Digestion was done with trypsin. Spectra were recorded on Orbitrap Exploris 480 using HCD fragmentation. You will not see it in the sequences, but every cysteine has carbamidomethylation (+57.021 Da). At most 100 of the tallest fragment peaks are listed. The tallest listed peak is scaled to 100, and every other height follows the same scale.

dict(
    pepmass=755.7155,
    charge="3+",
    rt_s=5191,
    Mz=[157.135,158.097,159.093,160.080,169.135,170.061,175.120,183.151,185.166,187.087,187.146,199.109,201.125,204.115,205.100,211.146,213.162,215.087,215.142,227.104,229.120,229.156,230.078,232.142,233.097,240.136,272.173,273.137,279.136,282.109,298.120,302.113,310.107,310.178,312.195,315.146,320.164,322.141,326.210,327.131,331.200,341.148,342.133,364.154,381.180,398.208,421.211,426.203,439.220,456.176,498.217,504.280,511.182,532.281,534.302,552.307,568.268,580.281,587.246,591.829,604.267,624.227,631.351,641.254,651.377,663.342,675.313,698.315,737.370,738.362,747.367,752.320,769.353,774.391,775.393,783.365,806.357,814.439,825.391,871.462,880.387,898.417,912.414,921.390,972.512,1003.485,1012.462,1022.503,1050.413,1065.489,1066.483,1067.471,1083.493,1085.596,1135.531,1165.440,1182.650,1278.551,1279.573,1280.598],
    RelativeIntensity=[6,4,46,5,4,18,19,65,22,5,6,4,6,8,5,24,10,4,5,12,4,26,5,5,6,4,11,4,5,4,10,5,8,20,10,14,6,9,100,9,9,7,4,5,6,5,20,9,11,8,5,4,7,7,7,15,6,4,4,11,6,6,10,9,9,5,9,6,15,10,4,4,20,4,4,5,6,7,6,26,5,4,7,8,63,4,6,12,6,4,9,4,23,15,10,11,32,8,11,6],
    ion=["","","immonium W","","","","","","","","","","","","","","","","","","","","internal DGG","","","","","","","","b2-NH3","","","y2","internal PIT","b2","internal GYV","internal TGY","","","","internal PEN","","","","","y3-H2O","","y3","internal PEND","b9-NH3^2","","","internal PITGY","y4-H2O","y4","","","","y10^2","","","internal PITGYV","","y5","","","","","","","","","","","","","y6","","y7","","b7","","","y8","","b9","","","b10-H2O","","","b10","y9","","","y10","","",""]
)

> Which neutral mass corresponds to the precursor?
By the relation M = (m/z − 1.00728) × 3, M is 2264.125 Da.

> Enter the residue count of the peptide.
Length: 20 residues.

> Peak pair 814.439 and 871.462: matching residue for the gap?
The gap equals 57.023 and corresponds to glycine (G), which has a residue mass of 57.021.

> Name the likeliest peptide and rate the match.
WQKPENDGGAPITGYVIEYK (prob. 0.99)